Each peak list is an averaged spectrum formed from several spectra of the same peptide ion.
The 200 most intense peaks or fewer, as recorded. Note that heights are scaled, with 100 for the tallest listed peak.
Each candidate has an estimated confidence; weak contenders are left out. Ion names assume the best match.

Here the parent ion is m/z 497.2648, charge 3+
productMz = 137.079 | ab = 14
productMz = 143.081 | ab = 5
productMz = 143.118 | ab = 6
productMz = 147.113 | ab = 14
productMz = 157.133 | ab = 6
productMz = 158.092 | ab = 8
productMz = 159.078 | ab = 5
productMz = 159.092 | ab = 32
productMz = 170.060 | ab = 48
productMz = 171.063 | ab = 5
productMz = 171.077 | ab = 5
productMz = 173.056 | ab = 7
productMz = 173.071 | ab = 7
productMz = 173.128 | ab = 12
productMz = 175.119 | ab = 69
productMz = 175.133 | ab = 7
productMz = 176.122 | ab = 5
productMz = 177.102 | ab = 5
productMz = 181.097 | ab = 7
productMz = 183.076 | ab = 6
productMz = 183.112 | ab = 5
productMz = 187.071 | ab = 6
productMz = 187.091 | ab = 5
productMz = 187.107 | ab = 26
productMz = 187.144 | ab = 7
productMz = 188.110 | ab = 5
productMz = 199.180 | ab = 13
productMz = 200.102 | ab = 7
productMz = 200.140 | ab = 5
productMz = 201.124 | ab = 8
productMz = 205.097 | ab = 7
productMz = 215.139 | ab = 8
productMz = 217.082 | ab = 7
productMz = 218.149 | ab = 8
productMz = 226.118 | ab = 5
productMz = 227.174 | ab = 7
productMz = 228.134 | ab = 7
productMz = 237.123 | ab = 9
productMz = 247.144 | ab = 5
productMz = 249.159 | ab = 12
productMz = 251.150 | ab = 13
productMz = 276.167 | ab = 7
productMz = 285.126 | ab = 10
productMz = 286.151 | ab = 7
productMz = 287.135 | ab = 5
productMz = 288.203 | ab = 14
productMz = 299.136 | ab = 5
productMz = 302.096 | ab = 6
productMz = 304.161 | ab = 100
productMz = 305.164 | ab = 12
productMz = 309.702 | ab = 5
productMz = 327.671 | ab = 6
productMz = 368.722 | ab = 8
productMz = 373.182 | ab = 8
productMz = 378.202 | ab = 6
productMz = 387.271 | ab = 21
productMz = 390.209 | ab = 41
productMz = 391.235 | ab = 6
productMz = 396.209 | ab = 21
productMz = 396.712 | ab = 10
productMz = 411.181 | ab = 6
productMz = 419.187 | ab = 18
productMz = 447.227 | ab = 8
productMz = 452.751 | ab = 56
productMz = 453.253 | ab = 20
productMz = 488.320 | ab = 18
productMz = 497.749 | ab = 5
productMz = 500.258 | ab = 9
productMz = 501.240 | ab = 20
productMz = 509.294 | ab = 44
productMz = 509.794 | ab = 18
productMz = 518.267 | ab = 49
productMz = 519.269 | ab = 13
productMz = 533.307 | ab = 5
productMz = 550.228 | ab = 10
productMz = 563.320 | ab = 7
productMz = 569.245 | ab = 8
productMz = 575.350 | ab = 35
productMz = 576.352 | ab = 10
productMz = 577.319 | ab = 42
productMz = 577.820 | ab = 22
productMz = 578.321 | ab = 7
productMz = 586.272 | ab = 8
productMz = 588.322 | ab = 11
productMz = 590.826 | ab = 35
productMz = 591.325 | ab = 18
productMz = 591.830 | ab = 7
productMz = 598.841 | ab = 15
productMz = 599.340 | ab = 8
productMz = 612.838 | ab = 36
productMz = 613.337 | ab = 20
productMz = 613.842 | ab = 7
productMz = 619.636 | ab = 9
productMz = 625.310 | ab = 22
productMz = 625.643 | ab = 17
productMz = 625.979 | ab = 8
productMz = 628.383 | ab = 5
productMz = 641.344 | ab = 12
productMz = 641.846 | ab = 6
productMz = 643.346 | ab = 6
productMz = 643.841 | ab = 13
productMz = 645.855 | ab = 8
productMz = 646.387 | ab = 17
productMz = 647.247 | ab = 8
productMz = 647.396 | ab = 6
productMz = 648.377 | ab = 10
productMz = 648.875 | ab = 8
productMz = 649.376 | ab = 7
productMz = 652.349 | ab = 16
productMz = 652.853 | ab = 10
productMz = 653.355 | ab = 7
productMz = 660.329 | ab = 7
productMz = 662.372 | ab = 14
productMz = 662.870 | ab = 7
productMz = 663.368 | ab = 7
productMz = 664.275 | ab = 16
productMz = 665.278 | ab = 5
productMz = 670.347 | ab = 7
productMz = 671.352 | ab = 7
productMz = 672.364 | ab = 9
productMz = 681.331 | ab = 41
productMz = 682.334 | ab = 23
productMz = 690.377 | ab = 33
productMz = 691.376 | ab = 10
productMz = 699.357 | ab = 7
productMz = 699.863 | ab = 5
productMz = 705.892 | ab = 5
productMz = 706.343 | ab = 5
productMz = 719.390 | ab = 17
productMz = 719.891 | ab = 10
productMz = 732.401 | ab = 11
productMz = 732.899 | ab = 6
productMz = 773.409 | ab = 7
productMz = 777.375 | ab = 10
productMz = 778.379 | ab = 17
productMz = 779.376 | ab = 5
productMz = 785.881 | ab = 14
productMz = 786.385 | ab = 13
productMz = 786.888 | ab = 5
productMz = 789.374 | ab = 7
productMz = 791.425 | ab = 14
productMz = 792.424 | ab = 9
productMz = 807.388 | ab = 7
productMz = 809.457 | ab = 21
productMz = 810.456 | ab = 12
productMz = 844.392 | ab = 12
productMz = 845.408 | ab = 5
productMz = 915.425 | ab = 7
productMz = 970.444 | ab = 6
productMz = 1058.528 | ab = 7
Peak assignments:
y(1)+: 175.119
y(2)+: 276.167
y(3)+: 390.209
y(4)+: 518.267
y(5)+: 681.331
y(6)+: 844.392
y(8)+: 1058.528
y(9)+++: 396.209
y(10)++: 643.346
b(2)+: 205.097
b(3)+: 304.161
b(5)+: 533.307
b(6)+: 646.387
b(7)+: 809.457
y(1)-NH3+: 158.092
y(3)-NH3+: 373.182
y(4)-H2O+: 500.258
y(4)-NH3+: 501.240
b(3)-H2O+: 286.151
b(6)-H2O+: 628.383
a(2)+: 177.102
int TLY: 378.202
y(1)+ M+1: 176.122
b(3)+ M+1: 305.164
y(4)+ M+1: 519.269
b(6)+ M+1: 647.396
y(5)+ M+1: 682.334
b(7)+ M+1: 810.456
y(6)+ M+1: 845.408
Likeliest peptide: FGVKTLYYQNTR, 99%
Backbone bonds with an ion: 10 of 11 | Source protein: Ribonucleoside-diphosphate reductase 1 subunit alpha (nrdA, P00452) | Species: Escherichia coli

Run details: Sampled organism(s): Escherichia coli. Fragmentation used: HCD.